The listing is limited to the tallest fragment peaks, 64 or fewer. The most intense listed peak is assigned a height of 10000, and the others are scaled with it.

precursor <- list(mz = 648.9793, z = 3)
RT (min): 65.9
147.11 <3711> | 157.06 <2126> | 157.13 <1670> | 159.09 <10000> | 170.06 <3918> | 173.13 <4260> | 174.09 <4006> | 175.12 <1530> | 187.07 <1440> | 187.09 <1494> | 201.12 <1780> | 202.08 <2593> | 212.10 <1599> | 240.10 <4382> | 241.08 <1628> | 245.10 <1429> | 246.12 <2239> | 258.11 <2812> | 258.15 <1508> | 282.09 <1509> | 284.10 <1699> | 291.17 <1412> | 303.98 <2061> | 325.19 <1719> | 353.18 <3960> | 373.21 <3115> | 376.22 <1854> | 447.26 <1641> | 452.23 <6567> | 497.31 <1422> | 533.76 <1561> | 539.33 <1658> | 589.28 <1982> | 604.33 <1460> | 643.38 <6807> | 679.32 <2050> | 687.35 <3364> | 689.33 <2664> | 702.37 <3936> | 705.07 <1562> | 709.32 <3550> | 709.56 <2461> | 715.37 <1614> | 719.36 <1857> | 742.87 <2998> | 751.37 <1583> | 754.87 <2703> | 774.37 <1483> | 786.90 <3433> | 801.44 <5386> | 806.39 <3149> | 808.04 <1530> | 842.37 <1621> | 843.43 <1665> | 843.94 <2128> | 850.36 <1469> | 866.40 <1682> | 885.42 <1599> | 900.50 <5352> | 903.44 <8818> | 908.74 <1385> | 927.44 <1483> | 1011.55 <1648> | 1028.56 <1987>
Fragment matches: 147.11 is y1, 173.13 is a2, 201.12 is b2, 258.15 is y2-H2O, 452.23 is y9++, 533.76 is y10++, 604.33 is y6, 679.32 is int(PM[Oxidation]STVF), 719.36 is y7, 806.39 is y8, 903.44 is y9
ID: SIPM[Oxidation]STVFYPSDGVATEK (confidence 0.90)
Theoretical neutral mass: 1943.9186 Da | Explained intensity: 22% | Cleavages seen: 7 of 17 | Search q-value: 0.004 | Protein match: Transketolase (TKT, Q6B855) | Protein's organism: Bos taurus | Order taken from the database: S1-I2, P3-F8, G13-E17
Another precursor seems to contribute: LGVQVVITDPEK, 2+, precursor 649.37. Ions: 373.21 is y3, 497.31 is b5, 589.28 is y5, 702.37 is y6, 801.44 is y7, 900.50 is y8, 1028.56 is y9

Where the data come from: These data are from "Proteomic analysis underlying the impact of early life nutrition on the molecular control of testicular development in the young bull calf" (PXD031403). The sample is from Bos taurus. The digest was prepared with trypsin. Data were collected with HCD fragmentation on Q Exactive.